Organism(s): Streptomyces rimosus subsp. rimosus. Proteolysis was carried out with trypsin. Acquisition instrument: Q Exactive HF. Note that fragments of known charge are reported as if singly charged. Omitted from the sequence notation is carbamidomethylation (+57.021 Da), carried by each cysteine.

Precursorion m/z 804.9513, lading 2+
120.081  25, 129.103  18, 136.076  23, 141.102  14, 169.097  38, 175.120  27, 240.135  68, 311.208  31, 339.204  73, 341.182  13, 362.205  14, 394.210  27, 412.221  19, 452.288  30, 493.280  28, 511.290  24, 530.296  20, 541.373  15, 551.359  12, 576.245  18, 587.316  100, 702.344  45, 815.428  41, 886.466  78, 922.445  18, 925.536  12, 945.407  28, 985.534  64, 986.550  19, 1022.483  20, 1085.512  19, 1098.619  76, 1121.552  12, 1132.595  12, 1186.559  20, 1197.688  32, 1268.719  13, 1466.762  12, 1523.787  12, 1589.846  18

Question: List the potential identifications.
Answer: TAPAAVIVAIDGPAGTGK
Assignment confidence: 99%

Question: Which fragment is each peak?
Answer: 129.103: y1-H2O; 141.102: internal AP-CO; 169.097: internal AP; 240.135: internal APA; 339.204: internal PAAV; 341.182: b4; 362.205: y4; 394.210: b5-H2O; 412.221: b5; 452.288: internal PAAVI; 493.280: b6-H2O; 511.290: b6; 530.296: y6; 551.359: internal PAAVIV; 587.316: y7; 702.344: y8; 815.428: y9; 886.466: y10; 985.534: y11; 1098.619: y12; 1197.688: y13; 1268.719: y14

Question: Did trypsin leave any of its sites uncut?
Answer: Missed cleavages: none.

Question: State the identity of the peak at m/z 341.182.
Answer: m/z 341.182 represents b4, namely the first 4 residues (TAPA), charge 1+.

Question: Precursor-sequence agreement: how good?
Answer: Since the calculated m/z is 804.9514, the error works out to -0.1 ppm.

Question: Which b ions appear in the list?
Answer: b4, b5 and b6.